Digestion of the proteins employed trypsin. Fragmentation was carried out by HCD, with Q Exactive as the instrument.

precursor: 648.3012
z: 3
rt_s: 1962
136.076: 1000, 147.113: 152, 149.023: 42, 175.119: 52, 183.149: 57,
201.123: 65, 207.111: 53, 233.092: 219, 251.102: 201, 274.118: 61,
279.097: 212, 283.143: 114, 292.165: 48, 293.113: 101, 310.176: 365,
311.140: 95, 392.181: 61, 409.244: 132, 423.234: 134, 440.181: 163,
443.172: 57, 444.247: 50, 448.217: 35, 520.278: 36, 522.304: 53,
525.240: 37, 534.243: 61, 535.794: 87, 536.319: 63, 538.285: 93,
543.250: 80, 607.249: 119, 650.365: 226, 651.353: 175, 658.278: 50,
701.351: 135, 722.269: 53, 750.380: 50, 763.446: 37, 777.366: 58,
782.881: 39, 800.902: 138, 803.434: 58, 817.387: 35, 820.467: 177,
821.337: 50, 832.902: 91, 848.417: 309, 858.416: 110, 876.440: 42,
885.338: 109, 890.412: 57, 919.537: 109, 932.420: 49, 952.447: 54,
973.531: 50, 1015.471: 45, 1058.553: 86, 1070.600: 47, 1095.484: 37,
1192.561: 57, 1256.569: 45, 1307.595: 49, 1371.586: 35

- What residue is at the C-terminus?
  That is lysine (K).

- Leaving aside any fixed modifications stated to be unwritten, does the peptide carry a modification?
  Yes, this peptide carries oxidation on M5.

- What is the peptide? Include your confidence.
  YDTSM[+15.9949]RDPIFYEVYK
Confidence: 99%
Not ruled out: nothing close

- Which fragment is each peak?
  136.076 (Imm-Y), 147.113 (y1), 251.102 (a2), 279.097 (b2), 283.143 (internal FY-28), 292.165 (y2-18), 293.113 (internal YE), 310.176 (y2), 311.140 (internal FY), 392.181 (internal YEV), 409.244 (y3), 440.181 (internal FYE), 443.172 (b7^2), 520.278 (y4-18), 538.285 (y4), 701.351 (y5), 800.902 (y13-64^2), 821.337 (b7-64), 832.902 (y13^2), 848.417 (y6), 858.416 (y14-64^2), 885.338 (b7), 890.412 (y14^2), 1058.553 (y8), 1095.484 (b9)

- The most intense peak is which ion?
  m/z 136.076 is labelled Imm-Y, which refers to the immonium ion of tyrosine.

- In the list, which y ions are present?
  y1, y2, y3, y4, y5, y6, y8, y13 and y14.

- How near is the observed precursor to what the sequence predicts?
  The calculated m/z is 648.3012, so the error is 0.0 ppm.

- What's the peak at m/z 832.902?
  At m/z 832.902: y13^2, corresponding to the last 13 residues (TSMRDPIFYEVYK), charge 2+.